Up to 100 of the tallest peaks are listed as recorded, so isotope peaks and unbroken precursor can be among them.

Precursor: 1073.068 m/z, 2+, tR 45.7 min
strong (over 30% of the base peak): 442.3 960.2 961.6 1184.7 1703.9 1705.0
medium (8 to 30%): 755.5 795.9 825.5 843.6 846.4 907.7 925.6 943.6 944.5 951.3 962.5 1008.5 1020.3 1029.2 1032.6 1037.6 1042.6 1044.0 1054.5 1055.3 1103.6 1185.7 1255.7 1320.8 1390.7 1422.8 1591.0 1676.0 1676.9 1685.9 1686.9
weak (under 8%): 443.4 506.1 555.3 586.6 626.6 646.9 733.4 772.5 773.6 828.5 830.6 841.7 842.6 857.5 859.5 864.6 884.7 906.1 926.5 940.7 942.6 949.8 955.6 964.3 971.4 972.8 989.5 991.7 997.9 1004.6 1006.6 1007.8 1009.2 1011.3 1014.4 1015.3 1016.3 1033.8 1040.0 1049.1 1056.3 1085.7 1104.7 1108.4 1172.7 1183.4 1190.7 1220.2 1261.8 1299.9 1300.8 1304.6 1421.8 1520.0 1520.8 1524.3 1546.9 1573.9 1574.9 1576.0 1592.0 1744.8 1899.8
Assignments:
y4 442.3
y5 555.3
y6 626.6
y7 755.5
y9 955.6
y10 1042.6
y12 1184.7
y13 1299.9
y19^2 1008.5
b6 733.4
b7 846.4
b8 961.6
b9 1032.6
b10 1103.6
b11 1190.7
b12 1261.8
b13 1390.7
b15 1591.0
b15^2 795.9
b16 1703.9
b18 1899.8
b7-H2O 828.5
b8-H2O 943.6
b9-H2O 1014.4
b10-H2O 1085.7
b11-H2O 1172.7
b16-H2O 1685.9
a9 1004.6
a16 1676.0
y4 iso1 443.4
b8 iso1 962.5
b10 iso1 1104.7
y12 iso1 1185.7
y13 iso1 1300.8
b15 iso1 1592.0
b16 iso1 1705.0
Possible peptides:
- EGYRNILDAASAEEAIPVVK	very high
Modified residues: none
Calculated mass: 2144.1113 Da
Backbone bonds with an ion: 13 of 19
Protein match: Transcriptional regulatory protein YvrH (yvrH, P94504)
Protein positions: 26-45
Neutral mass: 2144.121 Da

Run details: The analysed material came from Bacillus subtilis subsp. subtilis str. 168. The sample: strain: 168 trp+; material: cells (intracellular proteins); extract: Lys-C digest; method: LTQ Orbitrap Elite, CID. Fragmentation | CID. Fragment tolerance: 0.5 m/z.